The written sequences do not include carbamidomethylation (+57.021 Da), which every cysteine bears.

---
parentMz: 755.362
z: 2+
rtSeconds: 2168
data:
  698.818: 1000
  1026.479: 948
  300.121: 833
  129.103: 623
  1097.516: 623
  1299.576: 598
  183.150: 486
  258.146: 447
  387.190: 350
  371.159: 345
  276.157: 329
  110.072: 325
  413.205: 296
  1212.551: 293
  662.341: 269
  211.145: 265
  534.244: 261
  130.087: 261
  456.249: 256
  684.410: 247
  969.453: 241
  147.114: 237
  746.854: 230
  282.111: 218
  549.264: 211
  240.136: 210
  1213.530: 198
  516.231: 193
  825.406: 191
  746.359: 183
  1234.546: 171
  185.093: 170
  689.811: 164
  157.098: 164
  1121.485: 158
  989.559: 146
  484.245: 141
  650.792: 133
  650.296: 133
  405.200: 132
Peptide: LPSDAGGSYKEEEK (prob. 0.99)
PTMs: none
Formula: C64H100N16O26
Calculated mass: 1508.6995 Da
From protein: Zinc finger and BTB domain-containing protein 39 (ZBTB39, O15060)
Species: Homo sapiens
Precursor neutral mass: 1508.709 Da
Assigned peaks: 129.103 -> y1-H2O; 130.087 -> y1-NH3; 147.114 -> y1; 157.098 -> internal-PS-CO; 183.150 -> a2; 185.093 -> internal-PS; 211.145 -> b2; 258.146 -> y2-H2O; 276.157 -> y2; 282.111 -> internal-PSD-H2O; 300.121 -> internal-PSD; 371.159 -> internal-PSDA; 387.190 -> y3-H2O; 405.200 -> y3; 413.205 -> b4; 456.249 -> a5; 484.245 -> b5; 516.231 -> y4-H2O; 534.244 -> y4; 549.264 -> y10²⁺; 650.296 -> y12²⁺; 650.792 -> y12²⁺ isotope; 662.341 -> y5; 689.811 -> y13-H2O²⁺; 698.818 -> y13²⁺; 746.359 -> prec-H2O²⁺; 746.854 -> prec-NH3²⁺; 825.406 -> y6; 969.453 -> y8; 1026.479 -> y9; 1097.516 -> y10; 1212.551 -> y11; 1299.576 -> y12

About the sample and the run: The biological source of the sample is Homo sapiens. Fragment ions were generated by HCD.